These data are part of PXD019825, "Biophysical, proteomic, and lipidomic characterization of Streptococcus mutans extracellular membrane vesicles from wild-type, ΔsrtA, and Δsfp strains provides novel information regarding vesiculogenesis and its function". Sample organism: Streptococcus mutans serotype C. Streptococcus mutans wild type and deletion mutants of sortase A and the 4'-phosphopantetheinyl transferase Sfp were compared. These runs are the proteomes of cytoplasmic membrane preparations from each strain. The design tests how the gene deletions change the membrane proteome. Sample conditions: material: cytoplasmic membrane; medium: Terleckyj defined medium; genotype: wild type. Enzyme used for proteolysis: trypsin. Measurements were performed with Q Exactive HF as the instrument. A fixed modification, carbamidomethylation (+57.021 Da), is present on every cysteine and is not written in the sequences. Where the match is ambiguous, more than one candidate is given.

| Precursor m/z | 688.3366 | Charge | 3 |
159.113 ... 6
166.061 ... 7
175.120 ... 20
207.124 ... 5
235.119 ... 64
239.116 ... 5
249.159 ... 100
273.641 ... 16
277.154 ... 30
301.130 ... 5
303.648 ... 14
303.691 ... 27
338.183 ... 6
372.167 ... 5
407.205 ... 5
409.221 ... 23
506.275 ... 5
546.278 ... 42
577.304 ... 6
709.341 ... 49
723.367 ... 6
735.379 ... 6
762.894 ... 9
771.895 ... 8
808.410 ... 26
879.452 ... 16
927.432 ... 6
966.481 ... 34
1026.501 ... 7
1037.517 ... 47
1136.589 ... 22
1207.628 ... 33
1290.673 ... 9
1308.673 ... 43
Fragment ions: 175.120 is y1; 338.183 is y2; 409.221 is y3; 546.278 is y4; 273.641 is y4 2+; 709.341 is y5; 808.410 is y6; 879.452 is y7; 966.481 is y8; 1037.517 is y9; 1136.589 is y10; 1207.628 is y11; 1308.673 is y12; 723.367 is y13 2+; 771.895 is y14 2+; 277.154 is b2; 927.432 is b8; 1026.501 is b9; 1290.673 is y12-H2O; 762.894 is y14-H2O 2+; 249.159 is a2; 207.124 is int PH-CO; 235.119 is int PH; 239.116 is int HT; 301.130 is int YH; 372.167 is int YHA; 407.205 is int PHTA; 506.275 is int PHTAV
Leading candidate: YIEDPHTAVASAVYHAYR
Match probability: 0.99
Other possibilities: none
Theoretical neutral mass: 2061.9908 Da | Intensity explained: 91% | Source protein: Threonine synthase (IGS65_007990, A0AAX1K1Z2) | Residues: 393-410 | Species: Streptococcus mutans | Measured neutral mass: 2061.988 Da | Stretches of unproven order: Y1-I2, E3-D4